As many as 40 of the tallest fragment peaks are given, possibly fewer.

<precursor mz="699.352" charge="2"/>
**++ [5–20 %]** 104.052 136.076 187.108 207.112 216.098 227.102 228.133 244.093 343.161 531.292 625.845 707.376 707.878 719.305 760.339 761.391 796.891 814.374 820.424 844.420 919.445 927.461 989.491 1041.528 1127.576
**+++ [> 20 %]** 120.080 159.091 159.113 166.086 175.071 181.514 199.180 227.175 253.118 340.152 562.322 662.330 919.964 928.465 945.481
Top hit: LLMSDGLNTLSSF
Probability: 0.99
Monoisotopic mass: 1396.6908 Da; Matched intensity: 55%; Source protein: Replication protein A 70 kDa DNA-binding subunit (RPA1, P27694); Protein positions: 44-56; Protein's organism: Homo sapiens; Cleavage: one end was not made by the enzyme; Order taken from the database: M3-N8
Peak labels: 166.086 y1; 253.118 y2; 340.152 y3; 227.175 b2; 844.420 b8; 945.481 b9; 820.424 y8-H2O; 927.461 b9-H2O; 1041.528 b10-NH3; 1127.576 b11-H2O; 199.180 a2; 175.071 int(SS); 216.098 int(NT); 228.133 int(LN); 104.052 Imm-M; 120.080 Imm-F

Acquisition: Sample from Homo sapiens. The study asks which post-translational modifications leucyl-tRNA synthetase (LARS) acquires when cells are stimulated with amino acids, linked to its lysosomal, mTORC1-activating role. FLAG-tagged LARS expressed in HEK293T cells was affinity-purified after 24 h amino acid starvation or after 1 h amino acid restimulation, and the LARS gel band was analysed for phosphorylation. Sample details: strain: HEK293T; material: cells; genotype: overexpression of FLAG-tagged LARS; extract: anti-FLAG affinity purification, in-gel digest of LARS band. The digestion used trypsin. Instrument used: Orbitrap Eclipse.